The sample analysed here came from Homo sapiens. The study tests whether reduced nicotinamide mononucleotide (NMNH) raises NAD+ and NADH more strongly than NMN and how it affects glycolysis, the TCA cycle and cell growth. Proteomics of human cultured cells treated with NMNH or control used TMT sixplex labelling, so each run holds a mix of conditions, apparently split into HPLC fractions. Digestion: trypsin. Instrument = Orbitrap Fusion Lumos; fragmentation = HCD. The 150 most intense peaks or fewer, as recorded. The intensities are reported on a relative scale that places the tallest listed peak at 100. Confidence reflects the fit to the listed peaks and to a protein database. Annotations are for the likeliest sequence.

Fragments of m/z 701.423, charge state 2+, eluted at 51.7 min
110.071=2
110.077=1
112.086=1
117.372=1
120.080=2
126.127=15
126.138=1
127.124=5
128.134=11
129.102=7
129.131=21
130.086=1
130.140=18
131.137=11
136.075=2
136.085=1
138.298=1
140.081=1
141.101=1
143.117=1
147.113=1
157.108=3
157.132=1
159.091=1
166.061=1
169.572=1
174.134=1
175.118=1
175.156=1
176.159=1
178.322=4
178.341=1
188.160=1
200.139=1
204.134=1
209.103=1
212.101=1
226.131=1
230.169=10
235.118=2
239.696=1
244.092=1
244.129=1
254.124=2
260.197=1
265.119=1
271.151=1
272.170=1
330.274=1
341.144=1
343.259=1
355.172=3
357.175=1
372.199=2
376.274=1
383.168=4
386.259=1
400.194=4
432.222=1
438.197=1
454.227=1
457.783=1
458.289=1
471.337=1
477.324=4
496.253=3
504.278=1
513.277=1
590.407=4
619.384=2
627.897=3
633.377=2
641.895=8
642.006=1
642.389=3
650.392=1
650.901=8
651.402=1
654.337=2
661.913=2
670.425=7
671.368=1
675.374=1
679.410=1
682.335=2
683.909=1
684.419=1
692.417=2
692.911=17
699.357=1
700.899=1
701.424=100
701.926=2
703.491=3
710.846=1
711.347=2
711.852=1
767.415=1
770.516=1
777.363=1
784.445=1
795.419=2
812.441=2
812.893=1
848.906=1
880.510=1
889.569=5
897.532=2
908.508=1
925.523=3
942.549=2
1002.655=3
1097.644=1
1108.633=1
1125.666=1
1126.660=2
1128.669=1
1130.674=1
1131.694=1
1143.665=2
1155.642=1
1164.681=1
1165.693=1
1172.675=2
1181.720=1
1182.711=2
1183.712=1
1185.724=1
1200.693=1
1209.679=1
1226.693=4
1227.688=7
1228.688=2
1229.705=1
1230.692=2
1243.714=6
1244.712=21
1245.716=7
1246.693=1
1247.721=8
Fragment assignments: 701.424 -> parent++; 129.131 -> reporter; 130.140 -> reporter; 692.911 -> parent-NH3++; 126.127 -> reporter; 128.134 -> reporter; 131.137 -> reporter; 230.169 -> tag ion; 641.895 -> b8++; 889.569 -> y5; 127.124 -> reporter; 383.168 -> b3-NH3; 400.194 -> b3; 590.407 -> y3; 477.324 -> y2; 925.523 -> b7; 703.491 -> y4; 496.253 -> b4-NH3; 1002.655 -> y6; 897.532 -> a7; 692.417 -> parent-H2O++; 812.441 -> b6; 372.199 -> a3; 682.335 -> b5-NH3; 701.926 -> parent++ isotope; 254.124 -> b2-NH3; 795.419 -> b6-NH3; 633.377 -> b8-NH3++; 784.445 -> a6; 159.091 -> imm. W; 357.175 -> internal NEI; 271.151 -> b2; 699.357 -> b5; 1131.694 -> y7; 770.516 -> internal WLLK[TMT6plex]; 513.277 -> b4; 112.086 -> imm. R-NH3
Possible identities:
1. RNEIWLLK[TMT6plex]T, 99%
PTMs: a TMT 6/10/11-plex tag on K8
Elemental formula: C62[13C]4H109N16[15N]O16
Calculated monoisotopic mass: 1400.8343 Da
Matched intensity: 61%
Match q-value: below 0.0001
Protein: Heme-binding protein 1 (HEBP1, Q9NRV9)
Position in protein: 181-189
Taxon: Homo sapiens
Residues the ladder does not order: R1-N2